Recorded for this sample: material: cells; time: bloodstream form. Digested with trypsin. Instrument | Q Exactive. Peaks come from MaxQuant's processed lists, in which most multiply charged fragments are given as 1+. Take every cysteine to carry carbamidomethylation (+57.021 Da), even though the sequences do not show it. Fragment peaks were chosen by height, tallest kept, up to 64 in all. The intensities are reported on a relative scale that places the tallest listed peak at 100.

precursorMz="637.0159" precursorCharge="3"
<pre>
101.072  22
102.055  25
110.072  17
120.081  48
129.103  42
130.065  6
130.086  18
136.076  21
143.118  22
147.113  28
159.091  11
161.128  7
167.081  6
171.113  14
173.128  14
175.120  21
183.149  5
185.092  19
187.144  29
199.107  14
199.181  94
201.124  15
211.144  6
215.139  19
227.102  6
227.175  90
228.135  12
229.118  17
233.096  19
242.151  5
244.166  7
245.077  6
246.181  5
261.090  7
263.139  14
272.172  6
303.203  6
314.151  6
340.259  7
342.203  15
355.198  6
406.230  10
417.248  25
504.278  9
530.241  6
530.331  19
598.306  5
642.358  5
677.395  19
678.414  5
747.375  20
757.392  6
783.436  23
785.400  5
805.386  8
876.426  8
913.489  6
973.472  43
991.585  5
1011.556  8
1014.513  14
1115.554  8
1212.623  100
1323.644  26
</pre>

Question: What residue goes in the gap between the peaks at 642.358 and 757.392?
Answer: The observed gap, 115.034, agrees with the residue mass of aspartate (D), 115.027.

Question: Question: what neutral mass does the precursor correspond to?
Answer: 1908.026 Da. Working: subtract the proton mass 1.00728 from the m/z, then multiply by 3.

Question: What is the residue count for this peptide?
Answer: It contains 18 residues.

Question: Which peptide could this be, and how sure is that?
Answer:
1. ILLLDEPTSGLDHVTSAK, 0.99

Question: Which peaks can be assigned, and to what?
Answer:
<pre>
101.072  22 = ?
102.055  25 = immonium E
110.072  17 = immonium H
120.081  48 = ?
129.103  42 = y1-H2O
130.065  6 = ?
130.086  18 = y1-NH3
136.076  21 = ?
143.118  22 = ?
147.113  28 = y1
159.091  11 = ?
161.128  7 = ?
167.081  6 = ?
171.113  14 = ?
173.128  14 = ?
175.120  21 = ?
183.149  5 = ?
185.092  19 = ?
187.144  29 = ?
199.107  14 = ?
199.181  94 = a2
201.124  15 = y2-NH3
211.144  6 = ?
215.139  19 = ?
227.102  6 = ?
227.175  90 = b2
228.135  12 = ?
229.118  17 = ?
233.096  19 = ?
242.151  5 = ?
244.166  7 = ?
245.077  6 = ?
246.181  5 = ?
261.090  7 = ?
263.139  14 = ?
272.172  6 = ?
303.203  6 = ?
314.151  6 = ?
340.259  7 = b3
342.203  15 = int(LLD)
355.198  6 = ?
406.230  10 = y4
417.248  25 = ?
504.278  9 = ?
530.241  6 = ?
530.331  19 = ?
598.306  5 = y12-NH3++
642.358  5 = y6
677.395  19 = ?
678.414  5 = ?
747.375  20 = ?
757.392  6 = y7
783.436  23 = ?
785.400  5 = ?
805.386  8 = ?
876.426  8 = ?
913.489  6 = ?
973.472  43 = ?
991.585  5 = ?
1011.556  8 = ?
1014.513  14 = y10
1115.554  8 = ?
1212.623  100 = y12
1323.644  26 = y13-H2O
</pre>